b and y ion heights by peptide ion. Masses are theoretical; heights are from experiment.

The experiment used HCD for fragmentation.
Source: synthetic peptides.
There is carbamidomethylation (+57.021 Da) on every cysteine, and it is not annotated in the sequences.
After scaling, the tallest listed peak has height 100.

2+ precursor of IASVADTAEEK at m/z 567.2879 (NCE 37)
147.11   47 [y1+]
185.13   89 [b2+]
272.16   62 [b3+]
276.16   29 [y2+]
405.20   23 [y3+]
476.24   27 [y4+]
577.28   48 [y5+]
692.31   36 [y6+]
763.35   100 [y7+]
862.42   17 [y8+]
949.45   61 [y9+]
1020.48   37 [y10+]

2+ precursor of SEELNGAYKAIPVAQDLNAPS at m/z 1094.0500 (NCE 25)
203.10   100 [y2+]
217.08   3 [b2+]
274.14   19 [y3+]
346.12   12 [b3+]
388.18   4 [y4+]
459.21   6 [b4+]
501.27   4 [y5+]
701.31   2 [b7+]
722.38   3 [b14++]
744.35   5 [y7+]
815.39   5 [y8+]
843.92   7 [b16++]
864.37   4 [b8+]
900.46   7 [b17++]
957.48   9 [b18++]
993.00   100 [b19++]
1011.51   57 [y10+]
1063.51   17 [b10+]
1176.59   83 [b11+]
1372.71   9 [b13+]
1443.75   7 [b14+]
1614.85   3 [y16+]
1686.83   3 [b16+]
1985.00   5 [b19+]

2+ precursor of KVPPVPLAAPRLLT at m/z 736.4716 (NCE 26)
120.07   1 [y1+]
228.17   1 [b2+]
233.15   1 [y2+]
325.22   1 [b3+]
422.28   1 [b4+]
476.30   1 [y9++]
521.34   1 [b5+]
525.84   1 [y10++]
563.86   1 [b11++]
574.36   1 [y11++]
599.39   1 [y5+]
622.89   100 [y12++]
670.42   1 [y6+]
672.42   1 [y13++]
676.94   1 [b13++]
741.46   1 [y7+]
951.60   4 [y9+]
1050.67   1 [y10+]
1147.72   2 [y11+]
1244.77   3 [y12+]
1343.84   1 [y13+]

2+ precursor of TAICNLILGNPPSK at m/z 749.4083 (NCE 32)
147.11   2 [y1+]
173.09   21 [b2+]
234.14   2 [y2+]
286.18   9 [b3+]
331.20   10 [y3+]
428.25   100 [y4+]
446.21   3 [b4+]
560.25   4 [b5+]
599.31   31 [y6+]
606.82   1 [y11++]
663.37   1 [y12++]
673.33   9 [b6+]
712.40   42 [y7+]
786.42   3 [b7+]
825.48   34 [y8+]
899.50   1 [b8+]
938.57   10 [y9+]
956.52   1 [b9+]
1052.61   13 [y10+]
1070.57   1 [b10+]
1167.62   1 [b11+]
1212.64   13 [y11+]
1325.72   2 [y12+]

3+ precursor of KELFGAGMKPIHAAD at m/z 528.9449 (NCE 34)
134.04   25 [y1+]
205.08   38 [y2+]
258.14   16 [b2+]
276.12   12 [y3+]
288.16   1 [b5++]
312.16   11 [y6++]
323.68   4 [b6++]
352.19   2 [b7++]
371.23   19 [b3+]
376.21   8 [y7++]
413.18   57 [y4+]
441.73   2 [y8++]
470.24   20 [y9++]
481.76   1 [b9++]
505.76   18 [y10++]
518.30   10 [b4+]
526.26   7 [y5+]
530.29   11 [b10++]
534.27   25 [y11++]
575.32   18 [b5+]
586.83   100 [b11++]
607.80   34 [y12++]
623.31   76 [y6+]
646.36   17 [b6+]
655.36   52 [b12++]
664.34   32 [y13++]
690.88   5 [b13++]
703.38   18 [b7+]
728.87   19 [y14++]
751.41   20 [y7+]
834.42   18 [b8+]
882.45   4 [y8+]
939.47   19 [y9+]
962.51   6 [b9+]
1010.51   6 [y10+]
1067.53   15 [y11+]
1214.60   6 [y12+]

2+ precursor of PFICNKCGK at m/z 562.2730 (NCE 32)
147.11   11 [y1+]
204.13   12 [y2+]
245.13   100 [b2+]
358.21   11 [b3+]
364.16   25 [y3+]
383.67   8 [y6++]
440.21   15 [y7++]
492.26   10 [y4+]
513.75   42 [y8++]
518.24   5 [b4+]
606.30   20 [y5+]
760.38   5 [b6+]
766.33   81 [y6+]
879.42   91 [y7+]
920.41   3 [b7+]
977.43   1 [b8+]
1026.49   44 [y8+]

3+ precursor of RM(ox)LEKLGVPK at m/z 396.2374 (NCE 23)
147.11   23 [y1+]
244.17   100 [y2+]
257.17   25 [y5++]
273.64   3 [b4++]
304.14   9 [b2+]
321.22   18 [y6++]
337.69   7 [b5++]
343.23   6 [y3+]
394.23   50 [b6++]
400.26   88 [y4+]
417.23   32 [b3+]
422.74   12 [b7++]
472.27   94 [b8++]
513.34   65 [y5+]
515.80   2 [y9++]
520.80   33 [b9++]
546.27   86 [b4+]
641.43   15 [y6+]
674.37   41 [b5+]
770.48   2 [y7+]
787.45   3 [b6+]
844.47   2 [b7+]
943.54   3 [b8+]

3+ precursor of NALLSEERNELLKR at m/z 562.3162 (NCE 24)
175.12   2 [y1+]
186.09   27 [b2+]
265.19   1 [y4++]
299.17   32 [b3+]
303.21   1 [y2+]
329.72   1 [y5++]
386.74   1 [y6++]
412.26   5 [b4+]
416.30   1 [y3+]
457.24   1 [b8++]
464.79   2 [y7++]
499.29   1 [b5+]
514.26   1 [b9++]
529.31   5 [y8++]
529.38   1 [y4+]
578.78   1 [b10++]
593.83   6 [y9++]
628.33   1 [b6+]
635.33   1 [b11++]
637.35   60 [y10++]
658.42   1 [y5+]
691.87   1 [b12++]
693.89   100 [y11++]
750.43   81 [y12++]
755.91   1 [b13++]
757.37   1 [b7+]
772.47   1 [y6+]
785.95   7 [y13++]
1156.56   1 [b10+]
1382.73   1 [b12+]

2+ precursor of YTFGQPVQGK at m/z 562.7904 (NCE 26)
147.11   1 [y1+]
204.13   14 [y2+]
265.12   40 [b2+]
328.69   1 [y6++]
332.19   11 [y3+]
412.19   1 [b3+]
430.73   23 [y8++]
469.21   3 [b4+]
481.26   8 [y9++]
528.31   78 [y5+]
597.27   8 [b5+]
656.37   6 [y6+]
713.39   53 [y7+]
793.39   2 [b7+]
860.46   100 [y8+]
921.45   3 [b8+]
961.51   19 [y9+]

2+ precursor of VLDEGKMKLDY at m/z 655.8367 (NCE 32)
182.08   37 [y1+]
213.16   48 [b2+]
297.11   36 [y2+]
328.19   23 [b3+]
410.19   5 [y3+]
427.73   6 [y7++]
457.23   5 [b4+]
492.25   15 [y8++]
507.79   4 [b9++]
538.29   26 [y4+]
549.76   39 [y9++]
565.30   16 [b10++]
606.30   58 [y10++]
642.35   7 [b6+]
669.33   27 [y5+]
773.39   13 [b7+]
797.42   13 [y6+]
854.44   47 [y7+]
901.48   10 [b8+]
983.49   32 [y8+]
1014.57   12 [b9+]
1098.51   100 [y9+]
1129.59   5 [b10+]
1211.60   16 [y10+]

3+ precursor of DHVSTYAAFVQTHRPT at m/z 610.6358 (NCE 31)
120.07   10 [y1+]
217.12   31 [y2+]
253.09   88 [b2+]
255.64   5 [y4++]
306.17   5 [y5++]
352.16   35 [b6++]
352.16   35 [b3+]
370.20   4 [y6++]
373.22   14 [y3+]
387.67   5 [b7++]
419.73   10 [y7++]
423.19   11 [b8++]
439.19   5 [b4+]
493.26   11 [y8++]
496.73   4 [b9++]
510.28   22 [y4+]
528.78   7 [y9++]
540.24   4 [b5+]
546.26   2 [b10++]
564.30   9 [y10++]
611.33   100 [y5+]
645.83   8 [y11++]
696.36   8 [y12++]
703.30   9 [b6+]
739.38   52 [y6+]
739.87   36 [y13++]
774.34   20 [b7+]
789.41   33 [y14++]
807.39   4 [b14++]
838.45   28 [y7+]
845.38   41 [b8+]
985.52   16 [y8+]
992.45   16 [b9+]
1056.56   10 [y9+]
1091.52   4 [b10+]
1127.60   6 [y10+]
1290.66   1 [y11+]

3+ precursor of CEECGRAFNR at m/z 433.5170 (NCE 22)
175.12   5 [y1+]
290.08   10 [b2+]
360.70   17 [y6++]
419.12   2 [b3+]
436.23   3 [y3+]
440.71   28 [y7++]
505.24   100 [y8++]
507.27   3 [y4+]
569.76   31 [y9++]